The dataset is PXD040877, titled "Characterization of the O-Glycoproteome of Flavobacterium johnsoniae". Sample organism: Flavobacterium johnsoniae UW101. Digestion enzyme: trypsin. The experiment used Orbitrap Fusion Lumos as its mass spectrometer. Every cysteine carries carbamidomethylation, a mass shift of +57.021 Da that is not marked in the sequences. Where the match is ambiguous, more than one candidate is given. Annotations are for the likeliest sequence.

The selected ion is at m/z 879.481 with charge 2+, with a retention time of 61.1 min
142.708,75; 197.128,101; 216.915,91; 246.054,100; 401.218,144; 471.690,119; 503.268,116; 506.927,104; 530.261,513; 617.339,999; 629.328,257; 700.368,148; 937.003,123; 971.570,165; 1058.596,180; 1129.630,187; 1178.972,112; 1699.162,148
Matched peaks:
- y5, 617.339
- y8, 971.570
- y9, 1058.596
- y10, 1129.630
- b2, 197.128
- b4, 401.218
- b5, 530.261
- b6, 629.328
- b7, 700.368
First choice: [+26.0157]-IGFGEVASQLLPPFTR
Confidence in the match: 40%